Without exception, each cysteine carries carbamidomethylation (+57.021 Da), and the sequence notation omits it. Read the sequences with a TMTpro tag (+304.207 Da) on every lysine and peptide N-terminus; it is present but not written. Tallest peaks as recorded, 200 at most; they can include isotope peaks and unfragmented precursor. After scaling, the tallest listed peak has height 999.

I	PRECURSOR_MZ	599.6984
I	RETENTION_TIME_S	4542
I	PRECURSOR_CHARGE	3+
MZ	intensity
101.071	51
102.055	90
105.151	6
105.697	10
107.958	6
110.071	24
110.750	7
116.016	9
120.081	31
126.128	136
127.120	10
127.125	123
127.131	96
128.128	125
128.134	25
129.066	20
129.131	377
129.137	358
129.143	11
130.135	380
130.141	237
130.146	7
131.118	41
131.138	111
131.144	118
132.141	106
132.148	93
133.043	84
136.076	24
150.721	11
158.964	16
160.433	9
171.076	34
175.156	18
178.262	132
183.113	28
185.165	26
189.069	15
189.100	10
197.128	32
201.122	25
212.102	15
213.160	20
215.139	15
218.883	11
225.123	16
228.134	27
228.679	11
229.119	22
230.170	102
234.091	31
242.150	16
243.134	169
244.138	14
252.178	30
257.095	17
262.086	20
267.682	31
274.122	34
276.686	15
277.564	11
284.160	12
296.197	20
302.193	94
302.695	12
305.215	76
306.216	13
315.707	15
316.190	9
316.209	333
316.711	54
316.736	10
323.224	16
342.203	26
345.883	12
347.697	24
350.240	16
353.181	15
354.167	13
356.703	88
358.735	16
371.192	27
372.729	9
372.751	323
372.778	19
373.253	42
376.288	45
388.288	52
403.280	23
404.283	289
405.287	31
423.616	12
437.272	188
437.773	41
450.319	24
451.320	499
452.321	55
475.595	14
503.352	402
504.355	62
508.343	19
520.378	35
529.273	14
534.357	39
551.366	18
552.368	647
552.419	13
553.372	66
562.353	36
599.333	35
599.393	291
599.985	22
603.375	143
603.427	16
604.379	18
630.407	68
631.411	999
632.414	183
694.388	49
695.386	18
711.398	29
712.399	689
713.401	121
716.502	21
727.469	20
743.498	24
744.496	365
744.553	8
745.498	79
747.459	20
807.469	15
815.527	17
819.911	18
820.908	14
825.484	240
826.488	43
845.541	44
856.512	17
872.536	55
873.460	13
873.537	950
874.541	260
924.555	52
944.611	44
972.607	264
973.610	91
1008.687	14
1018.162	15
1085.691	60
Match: VVQLEVLCTK
P(correct): 99%
Chemical formula: C68[13C]14H143N15[15N]4O22S
Calculated mass: 1796.0727 Da
Precursor mass error: +0.4 ppm
Explained intensity: 77%
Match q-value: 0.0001
Ion assignments: 631.411 (b3), 873.537 (b5), 712.399 (y3), 552.368 (y2), 451.320 (y1), 503.352 (b2), 130.135 (tag reporter), 129.131 (tag reporter), 744.496 (b4), 129.137 (tag reporter), 404.283 (b1), 972.607 (b6), 874.541 (b5 iso1), 825.484 (y4), 130.141 (tag reporter), 632.414 (b3 iso1), 243.134 (internal LE), 126.128 (tag reporter), 128.128 (tag reporter), 127.125 (tag reporter), 713.401 (y3 iso1), 131.144 (tag reporter), 131.138 (tag reporter), 132.141 (tag reporter), 127.131 (tag reporter), 132.148 (tag reporter), 973.610 (b6 iso1), 102.055 (E immonium), 356.703 (y3²⁺), 133.043 (C(cam) immonium), 745.498 (b4 iso1), 305.215 (whole tag), 553.372 (y2 iso1), 504.355 (b2 iso1), 1085.691 (b7), 452.321 (y1 iso1), 924.555 (y5), 101.071 (Q immonium), 694.388 (y3-H2O), 376.288 (a1), 845.541 (a5), 944.611 (a6), 826.488 (y4 iso1), 534.357 (y2-H2O), 274.122 (internal LC), 234.091 (internal CT-CO), 267.682 (y2-H2O²⁺), 405.287 (b1 iso1), 371.192 (internal QLE), 228.134 (internal VQ), 185.165 (internal VL-CO), 342.203 (internal LEV), 201.122 (internal EV-CO), 128.134 (tag reporter), 347.697 (y3-H2O²⁺), 229.119 (internal EV), 716.502 (a4), 727.469 (b4-NH3), 213.160 (internal VL), 262.086 (internal CT), 695.386 (y3-H2O iso1), 856.512 (b5-NH3), 225.123 (internal LE-H2O), 242.150 (internal QL), 215.139 (internal LE-CO), 807.469 (y4-H2O), 353.181 (internal QLE-H2O), 276.686 (y2²⁺), 244.138 (internal LE iso1), 306.216 (whole tag iso1), 129.143 (tag reporter), 127.120 (tag reporter), 130.146 (tag reporter)

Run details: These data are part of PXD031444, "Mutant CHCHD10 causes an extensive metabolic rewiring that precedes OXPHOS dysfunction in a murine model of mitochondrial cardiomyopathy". Sample source (organism): Mus musculus. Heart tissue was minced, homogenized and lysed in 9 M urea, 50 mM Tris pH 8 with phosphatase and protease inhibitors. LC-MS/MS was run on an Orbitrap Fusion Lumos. Recorded for this sample: material: heart. Cleavage enzyme: trypsin. Tandem mass spectra were obtained on Orbitrap Fusion Lumos by means of HCD fragmentation.